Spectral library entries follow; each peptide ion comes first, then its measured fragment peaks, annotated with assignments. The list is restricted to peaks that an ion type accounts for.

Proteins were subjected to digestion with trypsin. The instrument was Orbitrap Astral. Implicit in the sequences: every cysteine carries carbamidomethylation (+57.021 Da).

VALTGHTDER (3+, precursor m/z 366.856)
[
110.0709;0.31 = imm(H)
143.1178;0.61 = a2
157.1330;0.50 = int(AL-CO)
171.1124;0.28 = b2
175.1187;0.19 = y1
185.1281;0.23 = int(AL)
304.1611;1.00 = y2
320.1458;0.21 = y5-H2O++
329.1502;0.23 = y5++
348.6557;0.17 = y6-H2O++
357.6612;0.39 = y6++
408.1850;0.35 = y7++
464.7269;0.37 = y8++
500.2455;0.31 = y9++
520.2349;0.40 = y4
714.3160;0.44 = y6
815.3628;0.49 = y7
]
ID confidence: secure, 99%

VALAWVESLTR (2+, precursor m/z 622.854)
[
143.1177;0.22 = a2
157.1331;0.19 = int(AL-CO)
159.0911;0.18 = imm(W)
171.1126;0.60 = b2
175.1186;0.27 = y1
185.1281;0.16 = int(AL)
284.1965;0.62 = b3
355.2336;0.17 = b4
357.1905;0.13 = int(AWV)
371.2074;0.12 = int(LAW)
476.2829;0.23 = y4
605.3247;0.40 = y5
704.3925;0.59 = y6
890.4742;1.00 = y7
961.5100;0.50 = y8
1074.5959;0.13 = y9
]
ID confidence: secure, 99%